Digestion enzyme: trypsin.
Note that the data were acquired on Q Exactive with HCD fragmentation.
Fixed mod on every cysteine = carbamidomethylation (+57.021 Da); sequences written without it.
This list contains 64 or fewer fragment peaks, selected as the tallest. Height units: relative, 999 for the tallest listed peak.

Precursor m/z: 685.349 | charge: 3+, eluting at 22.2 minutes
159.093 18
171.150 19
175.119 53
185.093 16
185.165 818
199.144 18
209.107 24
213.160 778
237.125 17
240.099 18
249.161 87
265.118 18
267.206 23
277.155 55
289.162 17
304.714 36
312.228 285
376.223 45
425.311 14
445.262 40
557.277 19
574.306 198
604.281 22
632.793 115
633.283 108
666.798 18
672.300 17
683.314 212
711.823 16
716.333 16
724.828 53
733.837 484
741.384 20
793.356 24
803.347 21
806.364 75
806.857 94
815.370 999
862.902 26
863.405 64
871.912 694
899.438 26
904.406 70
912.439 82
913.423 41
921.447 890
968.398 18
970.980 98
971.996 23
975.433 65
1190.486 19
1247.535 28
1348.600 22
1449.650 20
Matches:
#1 IVVIYTTGSQATMDERNR (prob. 99%)
PTMs: none; Elemental formula: C86H144N26O30S; Theoretical neutral mass: 2053.0262 Da; Intensity explained: 92%
Peaks accounted for:
y(14)^2	815.370
y(16)^2	921.447
a(2)	185.165
b(2)	213.160
y(15)^2	871.912
y(13)^2	733.837
b(3)	312.228
y(12)^2	683.314
y(4)	574.306
y(11)^2	632.793
y(17)^2	970.980
y(14)-NH3^2	806.857
int(IY-CO)	249.161
y(16)-H2O^2	912.439
y(14)-H2O^2	806.364
y(8)-NH3	975.433
y(15)-NH3^2	863.405
int(IY)	277.155
y(13)-H2O^2	724.828
y(1)	175.119
int(VIY)	376.223
y(3)	445.262
y(11)-NH3	1247.535
y(15)-H2O^2	862.902
y(12)-NH3	1348.600
y(10)^2	604.281
y(6)-NH3	803.347
y(13)-NH3	1449.650
int(VV-CO)	171.150
y(4)-NH3	557.277
int(YT)	265.118
int(VV)	199.144
int(YT-CO)	237.125
y(2)	289.162
b(4)	425.311